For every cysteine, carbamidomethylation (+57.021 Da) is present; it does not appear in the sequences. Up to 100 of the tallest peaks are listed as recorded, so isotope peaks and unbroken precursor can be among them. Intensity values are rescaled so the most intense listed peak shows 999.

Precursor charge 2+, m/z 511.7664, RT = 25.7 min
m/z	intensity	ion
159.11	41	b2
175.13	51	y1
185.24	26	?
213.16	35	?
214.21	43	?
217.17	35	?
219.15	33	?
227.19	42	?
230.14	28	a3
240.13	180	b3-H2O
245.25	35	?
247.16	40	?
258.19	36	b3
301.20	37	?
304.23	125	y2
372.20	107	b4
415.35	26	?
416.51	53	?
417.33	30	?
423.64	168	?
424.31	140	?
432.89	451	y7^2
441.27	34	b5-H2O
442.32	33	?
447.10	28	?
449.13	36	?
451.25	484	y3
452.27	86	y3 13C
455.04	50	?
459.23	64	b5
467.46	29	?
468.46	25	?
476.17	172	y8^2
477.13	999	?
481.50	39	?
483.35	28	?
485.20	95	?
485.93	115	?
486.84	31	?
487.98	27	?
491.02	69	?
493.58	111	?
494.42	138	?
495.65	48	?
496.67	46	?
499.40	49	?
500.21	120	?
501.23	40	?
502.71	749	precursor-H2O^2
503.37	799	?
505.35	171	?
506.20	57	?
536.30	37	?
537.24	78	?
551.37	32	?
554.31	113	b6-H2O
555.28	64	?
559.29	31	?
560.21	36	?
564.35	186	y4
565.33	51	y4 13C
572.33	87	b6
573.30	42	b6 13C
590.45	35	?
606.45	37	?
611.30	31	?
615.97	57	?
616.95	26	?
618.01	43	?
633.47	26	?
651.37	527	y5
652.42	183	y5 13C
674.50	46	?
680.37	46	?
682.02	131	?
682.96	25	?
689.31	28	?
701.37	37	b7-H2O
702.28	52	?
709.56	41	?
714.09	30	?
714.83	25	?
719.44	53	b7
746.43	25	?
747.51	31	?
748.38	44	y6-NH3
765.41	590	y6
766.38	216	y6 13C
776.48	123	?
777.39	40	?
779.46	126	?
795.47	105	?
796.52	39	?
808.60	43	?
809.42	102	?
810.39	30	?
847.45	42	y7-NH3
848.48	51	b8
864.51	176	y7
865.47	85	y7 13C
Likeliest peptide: ASVNSLFER
Probability correct: 99%
PTMs: none
Theoretical neutral mass: 1021.5193 Da
Precursor error: -1.0 ppm
Intensity explained: 48%
Bonds covered: 8 of 8
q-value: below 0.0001
Measured neutral mass: 1021.518 Da

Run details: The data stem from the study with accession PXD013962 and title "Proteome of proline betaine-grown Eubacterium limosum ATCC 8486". The sample analysed here came from Eubacterium limosum. Recorded for this sample: strain: ATCC 8486; material: cells; medium: defined medium with 50 mM proline betaine; treatment: growth substrate proline betaine. The peptides result from digestion with trypsin. Measured on Orbitrap Fusion. Fragment m/z values are accurate only to about 0.5.